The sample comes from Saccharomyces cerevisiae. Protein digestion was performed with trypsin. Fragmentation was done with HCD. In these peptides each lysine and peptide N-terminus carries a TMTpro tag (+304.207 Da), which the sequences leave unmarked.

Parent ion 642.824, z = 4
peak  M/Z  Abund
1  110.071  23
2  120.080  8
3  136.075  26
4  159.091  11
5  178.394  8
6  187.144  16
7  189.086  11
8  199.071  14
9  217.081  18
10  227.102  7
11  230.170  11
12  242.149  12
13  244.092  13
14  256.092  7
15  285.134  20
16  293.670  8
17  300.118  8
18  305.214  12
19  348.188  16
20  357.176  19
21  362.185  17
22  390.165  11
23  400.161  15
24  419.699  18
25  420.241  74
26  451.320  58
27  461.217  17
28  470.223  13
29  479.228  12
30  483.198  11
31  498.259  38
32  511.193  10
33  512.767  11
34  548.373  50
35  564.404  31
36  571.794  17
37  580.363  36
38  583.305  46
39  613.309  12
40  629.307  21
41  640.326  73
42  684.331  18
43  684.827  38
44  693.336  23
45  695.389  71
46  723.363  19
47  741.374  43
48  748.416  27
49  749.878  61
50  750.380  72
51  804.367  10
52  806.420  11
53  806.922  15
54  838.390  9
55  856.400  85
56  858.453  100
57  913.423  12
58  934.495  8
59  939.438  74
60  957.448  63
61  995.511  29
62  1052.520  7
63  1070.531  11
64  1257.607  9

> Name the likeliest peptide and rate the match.
DYGTDTILQDFHYDEK
Match probability: 99%

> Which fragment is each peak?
{"858.45": "y4", "856.40": "b5", "420.24": "b1", "939.44": "b6-H2O", "640.33": "b3", "750.38": "y9^2+i", "695.39": "y3", "957.45": "b6", "749.88": "y9^2", "451.32": "y1", "583.31": "b2", "741.37": "b4", "684.83": "y8-NH3^2", "498.26": "y5^2", "580.36": "y2", "995.51": "y5", "136.08": "immonium Y", "693.34": "y8^2", "110.07": "immonium H", "629.31": "y7^2", "285.13": "int(FH)", "723.36": "b4-H2O", "357.18": "int(LQD)", "217.08": "int(TD)", "684.33": "y8-H2O^2", "571.79": "y6^2", "806.92": "y10^2+i", "400.16": "int(DFH)", "199.07": "int(TD-H2O)", "244.09": "int(QD)", "305.21": "whole tag", "242.15": "int(LQ)", "189.09": "int(TD-CO)", "1070.53": "b7", "806.42": "y10^2", "1257.61": "y7", "838.39": "b5-H2O", "120.08": "immonium F", "1052.52": "b7-H2O"}